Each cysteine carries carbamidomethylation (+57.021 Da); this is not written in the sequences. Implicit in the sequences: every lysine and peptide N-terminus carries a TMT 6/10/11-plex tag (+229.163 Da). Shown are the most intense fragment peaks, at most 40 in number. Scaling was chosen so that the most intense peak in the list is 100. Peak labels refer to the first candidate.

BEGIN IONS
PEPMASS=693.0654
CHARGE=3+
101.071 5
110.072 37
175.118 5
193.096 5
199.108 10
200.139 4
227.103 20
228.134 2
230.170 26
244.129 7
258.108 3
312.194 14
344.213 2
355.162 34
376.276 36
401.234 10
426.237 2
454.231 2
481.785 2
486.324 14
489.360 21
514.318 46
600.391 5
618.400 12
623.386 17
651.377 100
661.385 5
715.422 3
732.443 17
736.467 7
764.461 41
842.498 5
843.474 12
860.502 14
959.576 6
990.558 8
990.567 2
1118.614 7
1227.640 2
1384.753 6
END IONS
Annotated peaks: 376.28 [y1 +K] | 489.36 [y2 +I] | 618.40 [y3 +E] | 732.44 [y4 +N] | 860.50 [y5 +Q] | 959.58 [y6 +V] | 344.21 [b1 +N] | 401.23 [b2 +G] | 514.32 [b3 +L] | 651.38 [b4 +H] | 764.46 [b5 +L] | 990.56 [b7 +PE] | 1118.61 [b8 +Q] | 600.39 [y3-H2O] | 715.42 [y4-NH3] | 842.50 [y5-H2O] | 843.47 [y5-NH3] | 486.32 [a3] | 623.39 [a4] | 736.47 [a5] | 199.11 [internal-PE-CO] | 200.14 [internal-QV-CO] | 227.10 [internal-PE] | 228.13 [internal-QV] | 258.11 [internal-EQ] | 355.16 [internal-PEQ] | 454.23 [internal-PEQV] | 101.07 [immonium Q] | 110.07 [immonium H] | 230.17 [intact tag]
Sequence: NGLHLPEQVQNEIK
Est. probability: 0.99
Modifications: only the fixed ones | Monoisotopic mass: 2076.1733 Da | Protein: Neurolysin, mitochondrial (NLN, Q9BYT8) | Measured neutral mass: 2076.174 Da | Order taken from the database: P6-E7

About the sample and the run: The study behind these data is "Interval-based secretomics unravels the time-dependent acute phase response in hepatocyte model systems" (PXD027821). Sampled organism(s): Homo sapiens. The enzyme used for digestion was trypsin. Instrument of acquisition: Q Exactive.